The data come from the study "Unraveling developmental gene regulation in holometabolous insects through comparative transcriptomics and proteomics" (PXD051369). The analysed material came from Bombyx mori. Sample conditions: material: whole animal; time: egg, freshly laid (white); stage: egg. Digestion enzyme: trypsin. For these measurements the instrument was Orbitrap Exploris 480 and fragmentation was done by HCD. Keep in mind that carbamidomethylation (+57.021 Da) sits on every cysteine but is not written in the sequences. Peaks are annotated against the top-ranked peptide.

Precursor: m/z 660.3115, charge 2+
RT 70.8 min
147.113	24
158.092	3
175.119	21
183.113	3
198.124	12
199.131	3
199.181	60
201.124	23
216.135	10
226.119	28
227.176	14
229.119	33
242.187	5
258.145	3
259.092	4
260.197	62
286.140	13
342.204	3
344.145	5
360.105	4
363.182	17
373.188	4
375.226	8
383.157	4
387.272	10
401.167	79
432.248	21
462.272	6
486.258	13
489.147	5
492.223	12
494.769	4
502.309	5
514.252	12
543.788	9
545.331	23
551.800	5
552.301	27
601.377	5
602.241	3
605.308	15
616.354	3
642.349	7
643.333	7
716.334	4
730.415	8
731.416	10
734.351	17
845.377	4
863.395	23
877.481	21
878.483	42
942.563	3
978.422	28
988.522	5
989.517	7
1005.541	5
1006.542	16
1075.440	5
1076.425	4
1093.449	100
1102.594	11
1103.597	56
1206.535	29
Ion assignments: {"175.119": "y1 +R", "363.182": "y3 +GM", "492.223": "y4 +E", "605.308": "y5 +I", "734.351": "y6 +E", "863.395": "y7 +E", "978.422": "y8 +D", "1093.449": "y9 +D", "1206.535": "y10 +L", "227.176": "b2 +IL", "342.204": "b3 +D", "158.092": "y1-NH3", "716.334": "y6-H2O", "845.377": "y7-H2O", "1075.440": "y9-H2O", "1076.425": "y9-NH3", "199.181": "a2", "344.145": "int LDD", "360.105": "int DDE", "489.147": "int DDEE"}
Shortlist:
  ILDDEEIEGMR (almost certain)
Modified residues: none; Formula: C54H90N14O22S; Explained intensity: 36%; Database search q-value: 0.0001; Precursor neutral mass: 1318.608 Da
Likely also present: SKPQFEVDLVR, 2+, precursor 659.36. Ions: b2 216.135, y3 387.272, y6 730.415, y7 877.481, y8 1005.541, y9 1102.594